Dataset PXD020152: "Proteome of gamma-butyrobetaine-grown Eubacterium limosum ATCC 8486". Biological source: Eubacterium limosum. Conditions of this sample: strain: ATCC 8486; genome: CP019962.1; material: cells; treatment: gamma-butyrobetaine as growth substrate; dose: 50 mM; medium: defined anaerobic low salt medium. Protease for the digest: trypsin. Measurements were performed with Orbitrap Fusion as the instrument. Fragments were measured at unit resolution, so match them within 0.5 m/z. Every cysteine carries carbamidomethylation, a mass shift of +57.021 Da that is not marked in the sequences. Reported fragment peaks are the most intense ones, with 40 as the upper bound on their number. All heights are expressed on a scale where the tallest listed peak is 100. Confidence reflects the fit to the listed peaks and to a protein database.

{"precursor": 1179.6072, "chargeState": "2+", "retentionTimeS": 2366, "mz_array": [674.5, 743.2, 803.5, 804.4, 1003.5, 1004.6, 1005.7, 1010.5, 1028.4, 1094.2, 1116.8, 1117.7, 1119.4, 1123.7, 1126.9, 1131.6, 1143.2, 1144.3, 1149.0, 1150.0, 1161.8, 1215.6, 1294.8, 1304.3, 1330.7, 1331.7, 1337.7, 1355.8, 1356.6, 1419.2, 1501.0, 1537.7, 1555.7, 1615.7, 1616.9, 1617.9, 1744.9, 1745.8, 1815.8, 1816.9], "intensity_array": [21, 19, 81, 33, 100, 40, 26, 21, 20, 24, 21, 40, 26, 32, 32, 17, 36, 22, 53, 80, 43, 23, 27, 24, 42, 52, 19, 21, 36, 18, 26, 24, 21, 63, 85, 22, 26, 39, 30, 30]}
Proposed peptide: SNEVLAEN[Deamidated]GIDVISIEASELVR
Conf.: 90%
Other candidates: nothing close
Modified residues: deamidation on N8
Theoretical neutral mass: 2357.1962 Da
Mass error: +1.5 ppm
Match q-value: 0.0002
Organism: Eubacterium limosum
Measured neutral mass: 2357.200 Da
Order not shown by the fragments: S1-L5, G9-I10, S14-I15, A17-R22
Fragment ions: {"674.5": "y6", "743.2": "b7", "803.5": "y7", "804.4": "y7+i", "1003.5": "y9", "1004.6": "y9+i", "1010.5": "b10-H2O", "1028.4": "b10", "1116.8": "y10", "1215.6": "y11", "1330.7": "y12", "1337.7": "b13-H2O", "1355.8": "b13", "1501.0": "y14", "1537.7": "b15-H2O", "1555.7": "b15", "1615.7": "y15", "1744.9": "y16", "1815.8": "y17", "1816.9": "y17+i"}